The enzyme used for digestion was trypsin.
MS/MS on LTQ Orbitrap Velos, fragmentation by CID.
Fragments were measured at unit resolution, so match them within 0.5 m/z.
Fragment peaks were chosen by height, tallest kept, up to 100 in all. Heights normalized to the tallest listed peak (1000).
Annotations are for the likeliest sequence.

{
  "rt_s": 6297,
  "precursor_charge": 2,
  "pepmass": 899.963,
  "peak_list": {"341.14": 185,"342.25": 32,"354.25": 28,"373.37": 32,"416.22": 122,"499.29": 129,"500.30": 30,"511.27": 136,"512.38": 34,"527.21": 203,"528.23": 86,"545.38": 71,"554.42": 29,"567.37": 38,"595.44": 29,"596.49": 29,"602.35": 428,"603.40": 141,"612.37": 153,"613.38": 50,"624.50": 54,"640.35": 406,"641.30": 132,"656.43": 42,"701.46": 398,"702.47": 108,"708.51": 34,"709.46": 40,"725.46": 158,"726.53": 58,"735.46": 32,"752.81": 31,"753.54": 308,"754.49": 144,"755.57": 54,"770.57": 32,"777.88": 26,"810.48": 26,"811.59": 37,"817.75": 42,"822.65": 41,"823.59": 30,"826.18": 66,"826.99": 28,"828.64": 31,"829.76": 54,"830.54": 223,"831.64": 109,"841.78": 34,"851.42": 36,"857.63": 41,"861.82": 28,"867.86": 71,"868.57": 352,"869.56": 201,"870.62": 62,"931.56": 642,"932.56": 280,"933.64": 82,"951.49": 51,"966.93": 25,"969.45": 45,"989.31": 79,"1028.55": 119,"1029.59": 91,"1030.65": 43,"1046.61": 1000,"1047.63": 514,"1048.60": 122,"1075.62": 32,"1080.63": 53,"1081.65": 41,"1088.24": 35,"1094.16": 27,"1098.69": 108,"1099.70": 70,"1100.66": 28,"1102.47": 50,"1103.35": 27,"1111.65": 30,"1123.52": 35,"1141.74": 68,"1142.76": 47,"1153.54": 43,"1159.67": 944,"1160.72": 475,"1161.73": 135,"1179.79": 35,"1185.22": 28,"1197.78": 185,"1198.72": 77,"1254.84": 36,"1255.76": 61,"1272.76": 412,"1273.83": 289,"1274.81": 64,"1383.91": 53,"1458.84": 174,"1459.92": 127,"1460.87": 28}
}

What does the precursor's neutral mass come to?
1797.911 Da, obtained as 2 × (m/z − 1.00728).

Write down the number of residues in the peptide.
Residues: 15.

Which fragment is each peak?
341.14: b3
416.22: y3 or y7++
499.29: a4
527.21: b4
528.23: b4 isotope
545.38: y4
602.35: y5
603.40: y5 isotope
612.37: a5
640.35: b5
641.30: b5 isotope
701.46: y6
702.47: y6 isotope
725.46: a6
735.46: b6-H2O
753.54: b6
754.49: b6 isotope
830.54: y7
831.64: y7 isotope
868.57: b7
869.56: b7 isotope
931.56: y8
932.56: y8 isotope
951.49: b8-H2O
1028.55: y9-H2O
1046.61: y9
1047.63: y9 isotope
1080.63: b9-H2O
1081.65: b9-H2O isotope
1098.69: b9
1099.70: b9 isotope
1141.74: y10-H2O
1142.76: y10-H2O isotope
1159.67: y10
1160.72: y10 isotope
1197.78: b10
1198.72: b10 isotope
1255.76: y11-NH3
1272.76: y11
1273.83: y11 isotope
1458.84: y12
1459.92: y12 isotope

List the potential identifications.
PGWWLLDTEVGEIQR
Conf.: confident

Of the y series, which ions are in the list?
y4, y5, y6, y7, y8, y9, y10, y11 and y12.